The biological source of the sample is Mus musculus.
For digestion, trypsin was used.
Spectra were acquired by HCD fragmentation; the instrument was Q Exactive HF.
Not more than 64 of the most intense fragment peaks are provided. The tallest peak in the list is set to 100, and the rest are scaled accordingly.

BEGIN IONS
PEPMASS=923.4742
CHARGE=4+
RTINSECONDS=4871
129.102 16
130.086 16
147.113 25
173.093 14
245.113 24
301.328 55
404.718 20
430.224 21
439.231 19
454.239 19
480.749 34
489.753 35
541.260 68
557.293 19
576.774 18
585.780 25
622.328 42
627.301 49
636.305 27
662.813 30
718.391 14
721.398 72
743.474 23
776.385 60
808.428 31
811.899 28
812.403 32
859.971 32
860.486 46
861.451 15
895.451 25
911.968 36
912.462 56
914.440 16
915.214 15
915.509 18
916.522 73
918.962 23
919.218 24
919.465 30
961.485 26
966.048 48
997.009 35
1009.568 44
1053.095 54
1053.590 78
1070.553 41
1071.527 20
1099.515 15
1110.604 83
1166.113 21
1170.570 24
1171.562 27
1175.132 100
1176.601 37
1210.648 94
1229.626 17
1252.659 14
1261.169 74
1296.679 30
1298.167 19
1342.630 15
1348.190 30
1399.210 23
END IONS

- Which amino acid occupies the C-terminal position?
  Lysine, K.

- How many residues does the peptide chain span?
  35 residues long.

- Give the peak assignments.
  147.113 → y_1
743.474 → y_6
915.509 → y_8
859.971 → y_15(2+)
916.522 → y_16(2+)
966.048 → y_17(2+)
1009.568 → y_18(2+)
1053.095 → y_19(2+)
1110.604 → y_20(2+)
1175.132 → y_21(2+)
1210.648 → y_22(2+)
1261.169 → y_23(2+)
1296.679 → y_24(2+)
1348.190 → y_25(2+)
454.239 → b_4
622.328 → b_6
721.398 → b_7
808.428 → b_8
404.718 → b_8(2+)
895.451 → b_9
1099.515 → b_11
1170.570 → b_12
585.780 → b_12(2+)
636.305 → b_13(2+)
1342.630 → b_14
129.102 → y_1-18
130.086 → y_1-17
1166.113 → y_21-18(2+)
1252.659 → y_23-17(2+)
439.231 → b_9-18(2+)
489.753 → b_10-18(2+)
541.260 → b_11-18(2+)
576.774 → b_12-18(2+)
627.301 → b_13-18(2+)
662.813 → b_14-18(2+)
1071.527 → a_11
918.962 → prec-18(4+)
919.218 → prec-17(4+)
173.093 → internal-AT
919.465 → prec-17(4+)+i
1053.590 → y_19(2+)+i

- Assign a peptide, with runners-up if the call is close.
  ERPAPAVSSTCATAEDSSVLYSRVAVQGDVVRELK (0.99)